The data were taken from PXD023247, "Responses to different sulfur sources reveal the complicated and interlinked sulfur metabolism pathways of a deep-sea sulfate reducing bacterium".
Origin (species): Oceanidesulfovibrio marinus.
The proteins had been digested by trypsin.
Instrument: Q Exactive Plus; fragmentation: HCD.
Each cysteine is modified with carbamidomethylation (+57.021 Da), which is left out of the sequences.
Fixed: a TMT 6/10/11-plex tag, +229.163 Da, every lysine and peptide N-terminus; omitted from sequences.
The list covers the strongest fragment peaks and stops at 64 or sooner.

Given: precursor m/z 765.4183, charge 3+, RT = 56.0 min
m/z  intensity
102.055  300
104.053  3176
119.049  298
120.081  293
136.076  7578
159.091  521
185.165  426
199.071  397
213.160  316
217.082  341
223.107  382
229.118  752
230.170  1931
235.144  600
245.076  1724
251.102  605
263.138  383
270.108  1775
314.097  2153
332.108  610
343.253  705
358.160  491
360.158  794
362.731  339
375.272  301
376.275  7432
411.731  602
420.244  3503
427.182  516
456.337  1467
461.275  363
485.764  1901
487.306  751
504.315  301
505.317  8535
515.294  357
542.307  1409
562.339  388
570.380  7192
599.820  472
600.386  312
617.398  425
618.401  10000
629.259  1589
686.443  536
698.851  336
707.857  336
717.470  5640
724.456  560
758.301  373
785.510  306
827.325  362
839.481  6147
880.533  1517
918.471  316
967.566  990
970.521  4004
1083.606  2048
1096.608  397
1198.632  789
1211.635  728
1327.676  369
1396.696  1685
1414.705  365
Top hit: ILNPGDMLDESYVLEK (very strong)
PTMs: only the fixed ones
Formula: C97[13C]8H170N20[15N]2O32S
Monoisotopic mass: 2293.2281 Da
Precursor error: +2.2 ppm
Intensity explained: 86%
Backbone bonds with an ion: 14 of 15
Measured neutral mass: 2293.233 Da
Order not shown by the fragments: P4-G5
Peak labels:
| m/z | ion |
|---|---|
| 618.401 | y3+ |
| 505.317 | y2+ |
| 136.076 | imm. Y |
| 376.275 | y1+ |
| 570.380 | b3+ |
| 839.481 | b6+ |
| 717.470 | y4+ |
| 970.521 | b7+ |
| 104.053 | imm. M |
| 314.097 | int(DES-H2O) |
| 1083.606 | b8+ |
| 230.170 | cleaved tag |
| 270.108 | int(PGD) |
| 245.076 | int(DE) |
| 1396.696 | b11-H2O+ |
| 629.259 | int(PGDMLD) |
| 880.533 | y5+ |
| 456.337 | b2+ |
| 967.566 | y6+ |
| 360.158 | int(DML) |
| 1198.632 | b9+ |
| 229.118 | int(LD) |
| 487.306 | y2-H2O+ |
| 1211.635 | y8+ |
| 343.253 | b1+ |
| 332.108 | int(DES) |
| 251.102 | int(SY) |
| 235.144 | int(YV-CO) |
| 724.456 | b5+ |
| 358.160 | int(LDE) |
| 185.165 | int(VL-CO) |
| 199.071 | int(ES-H2O) |
| 1096.608 | y7+ |
| 263.138 | int(YV) |
| 223.107 | int(SY-CO) |
| 1327.676 | b10+ |
| 1414.705 | b11+ |
| 217.082 | int(ES) |
| 213.160 | int(VL) |
| 600.386 | y3-H2O+ |
| 102.055 | imm. E |